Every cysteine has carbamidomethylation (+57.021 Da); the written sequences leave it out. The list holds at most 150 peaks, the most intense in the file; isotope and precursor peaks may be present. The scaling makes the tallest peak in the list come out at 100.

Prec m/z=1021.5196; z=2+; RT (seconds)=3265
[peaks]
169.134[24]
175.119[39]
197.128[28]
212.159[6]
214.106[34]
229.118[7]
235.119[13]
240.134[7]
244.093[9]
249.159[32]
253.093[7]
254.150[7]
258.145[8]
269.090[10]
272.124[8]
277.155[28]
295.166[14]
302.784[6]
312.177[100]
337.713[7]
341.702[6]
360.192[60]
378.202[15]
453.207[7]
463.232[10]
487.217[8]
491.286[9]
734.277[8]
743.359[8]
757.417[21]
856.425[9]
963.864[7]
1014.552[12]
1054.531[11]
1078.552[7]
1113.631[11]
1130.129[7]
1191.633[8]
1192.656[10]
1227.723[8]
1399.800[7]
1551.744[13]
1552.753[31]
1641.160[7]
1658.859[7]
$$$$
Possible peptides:
1. LYTIPTGQNPTGTSIADHR [high, 90%]
PTMs: none
Theoretical neutral mass: 2041.0229 Da
Error: +0.9 ppm
Bond coverage: 7 of 18
Source protein: Aromatic/aminoadipate aminotransferase 1 (ARO8, P53090)
Residues: 212-230
Measured neutral mass: 2041.025 Da
Residues the ladder does not order: L1-Y2, P5-N9, P10-T11, G12-D17
Explained peaks: y_1 at 175.12; a_2 at 249.16; int DH at 253.09; b_2 at 277.16; y_2 at 312.18; b_3-H2O at 360.19; b_3 at 378.20; b_4 at 491.29; y_8 at 856.43; y_10 at 1054.53; y_15 at 1551.74

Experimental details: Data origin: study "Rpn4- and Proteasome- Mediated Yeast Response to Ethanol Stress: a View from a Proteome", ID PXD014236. The sample derives from Saccharomyces cerevisiae. The sample: medium: YPD. The proteins had been digested by trypsin. Instrument: Q Exactive HF.